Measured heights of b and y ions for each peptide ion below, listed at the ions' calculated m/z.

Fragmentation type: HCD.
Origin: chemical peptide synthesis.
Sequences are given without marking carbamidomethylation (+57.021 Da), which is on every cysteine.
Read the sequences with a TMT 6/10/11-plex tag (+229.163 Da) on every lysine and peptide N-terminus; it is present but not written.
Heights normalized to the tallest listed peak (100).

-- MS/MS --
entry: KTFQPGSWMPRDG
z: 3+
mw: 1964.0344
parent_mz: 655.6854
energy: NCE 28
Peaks
191.066, int 1 = y2
294.218, int 6 = b1^2
344.742, int 7 = b2^2
418.276, int 27 = b3^2
444.220, int 10 = y4
482.305, int 100 = b4^2
501.727, int 13 = y9^2
530.831, int 2 = b5^2
559.342, int 9 = b6^2
575.261, int 5 = y5
587.428, int 2 = b1
602.858, int 10 = b7^2
695.898, int 14 = b8^2
835.544, int 2 = b3
848.372, int 3 = y7
963.603, int 6 = b4
1002.446, int 29 = y9
1130.505, int 3 = y10
1277.573, int 1 = y11

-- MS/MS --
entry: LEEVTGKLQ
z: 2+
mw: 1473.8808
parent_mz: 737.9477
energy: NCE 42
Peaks
147.076, int 5 = y1
343.254, int 59 = b1
472.297, int 68 = b2
601.339, int 100 = b3
608.371, int 39 = b7^2
617.418, int 14 = y3
664.913, int 14 = b8^2
674.440, int 34 = y4
700.408, int 49 = b4
775.488, int 30 = y5
801.456, int 25 = b5
858.477, int 16 = b6
874.556, int 13 = y6
1003.599, int 10 = y7
1132.641, int 15 = y8

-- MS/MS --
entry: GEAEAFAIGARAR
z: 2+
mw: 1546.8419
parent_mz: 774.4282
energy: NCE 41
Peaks
175.119, int 52 = y1
246.156, int 28 = y2
287.192, int 33 = b1
402.257, int 5 = y3
416.234, int 83 = b2
473.294, int 4 = y4
487.271, int 36 = b3
530.316, int 13 = y5
531.296, int 5 = y10^2
566.815, int 5 = y11^2
616.314, int 93 = b4
643.400, int 8 = y6
651.854, int 38 = b11^2
687.351, int 100 = b5
714.437, int 11 = y7
834.419, int 65 = b6
861.505, int 4 = y8
905.457, int 81 = b7
932.542, int 15 = y9
1018.541, int 15 = b8
1075.562, int 9 = b9
1132.622, int 8 = y11
1146.599, int 8 = b10
1302.700, int 5 = b11

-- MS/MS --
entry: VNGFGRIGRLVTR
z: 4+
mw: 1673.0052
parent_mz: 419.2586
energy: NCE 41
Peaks
175.119, int 100 = y1
276.167, int 23 = y2
329.239, int 61 = b1
351.224, int 12 = y6^2
375.235, int 27 = y3
396.238, int 10 = b9^3
407.767, int 23 = y7^2
411.251, int 4 = y11^3
430.751, int 11 = b6^2
443.282, int 42 = b2
449.265, int 14 = y12^3
488.319, int 21 = y4
500.303, int 46 = b3
515.803, int 7 = b8^2
616.373, int 7 = y11^2
647.371, int 5 = b4
673.394, int 10 = y12^2
704.393, int 6 = b5

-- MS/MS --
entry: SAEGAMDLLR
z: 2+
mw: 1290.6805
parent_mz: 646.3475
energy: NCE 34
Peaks
175.119, int 18 = y1
288.203, int 1 = y2
317.202, int 5 = b1
388.239, int 3 = b2
401.287, int 26 = y3
517.282, int 5 = b3
574.303, int 2 = b4
645.341, int 6 = b5
647.354, int 100 = y5
775.413, int 3 = y7
891.408, int 14 = b7
904.456, int 1 = y8
975.493, int 1 = y9
1004.492, int 4 = b8
1117.576, int 2 = b9

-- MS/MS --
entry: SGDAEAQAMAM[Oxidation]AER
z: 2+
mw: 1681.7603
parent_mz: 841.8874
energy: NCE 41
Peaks
175.119, int 76 = y1
304.162, int 10 = y2
317.202, int 21 = b1
374.224, int 10 = b2
375.199, int 25 = y3
489.251, int 100 = b3
560.288, int 25 = b4
689.330, int 73 = b5
760.367, int 37 = b6
888.426, int 37 = b7
959.463, int 36 = b8
1090.504, int 14 = b9
1161.541, int 7 = b10

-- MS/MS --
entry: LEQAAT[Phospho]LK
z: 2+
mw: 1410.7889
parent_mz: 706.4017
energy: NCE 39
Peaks
343.254, int 48 = b1
376.276, int 100 = y1
472.297, int 41 = b2
489.360, int 29 = y2
600.355, int 37 = b3
671.393, int 21 = b4
742.430, int 17 = b5

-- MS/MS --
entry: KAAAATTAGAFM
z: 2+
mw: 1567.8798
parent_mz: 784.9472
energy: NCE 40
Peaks
150.058, int 14 = y1
297.127, int 27 = y2
486.816, int 98 = b6^2
537.340, int 78 = b7^2
572.858, int 53 = b8^2
587.428, int 20 = b1
601.369, int 100 = b9^2
636.887, int 7 = b10^2
658.465, int 14 = b2
729.502, int 17 = b3
800.539, int 29 = b4
871.577, int 22 = b5
972.624, int 14 = b6
1073.672, int 9 = b7
1144.709, int 7 = b8